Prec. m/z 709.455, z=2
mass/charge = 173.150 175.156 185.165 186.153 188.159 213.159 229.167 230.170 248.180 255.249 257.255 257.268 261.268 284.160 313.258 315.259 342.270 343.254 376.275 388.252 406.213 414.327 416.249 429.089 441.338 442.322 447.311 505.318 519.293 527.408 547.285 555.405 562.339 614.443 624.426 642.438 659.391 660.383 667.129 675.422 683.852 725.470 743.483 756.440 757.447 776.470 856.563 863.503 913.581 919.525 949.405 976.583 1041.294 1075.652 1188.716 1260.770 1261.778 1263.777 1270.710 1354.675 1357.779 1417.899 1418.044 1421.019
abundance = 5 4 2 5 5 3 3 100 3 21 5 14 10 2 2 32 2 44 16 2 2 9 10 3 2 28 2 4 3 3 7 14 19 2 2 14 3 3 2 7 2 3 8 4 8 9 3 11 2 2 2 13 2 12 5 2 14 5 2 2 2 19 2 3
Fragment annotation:
376.275: y1 +K(tmt)
505.318: y2 +E
562.339: y3 +G
675.422: y4 +L
776.470: y5 +T
863.503: y6 +S
976.583: y7 +L
1075.652: y8 +V
343.254: b1 +(tmt)-I
442.322: b2 +V
555.405: b3 +L
642.438: b4 +S
743.483: b5 +T
856.563: b6 +L
913.581: b7 +G
624.426: b4-18
725.470: b5-18
315.259: a1
414.327: a2
527.408: a3
614.443: a4
1417.899: parent
185.165: int(VL-28)
213.159: int(VL)
230.170: whole tag
Candidates, best first:
1. (tmt)-IVLSTLGEK(tmt) (99%)
PTMs: a TMT 6/10/11-plex tag on the N-terminus and a TMT 6/10/11-plex tag on K9
Monoisotopic mass: 1416.8958 Da
Share of listed intensity explained: 69%
Backbone bonds with an ion: 8 of 8
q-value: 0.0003
Observed mass: 1416.895 Da

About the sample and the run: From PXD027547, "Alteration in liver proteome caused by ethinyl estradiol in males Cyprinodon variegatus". This one is from Cyprinodon variegatus. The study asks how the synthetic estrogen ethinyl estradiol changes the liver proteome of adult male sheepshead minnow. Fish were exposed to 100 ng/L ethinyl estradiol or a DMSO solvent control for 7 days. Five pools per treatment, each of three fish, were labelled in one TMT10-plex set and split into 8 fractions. Experimental condition: run type: fraction series; material: liver; sex: male; TMT mix: 5 ethinyl estradiol 100 ng/L pools and 5 solvent control (DMSO) pools; time: 7 days exposure. Proteins were proteolysed with trypsin. Instrument for these spectra: LTQ Orbitrap Elite.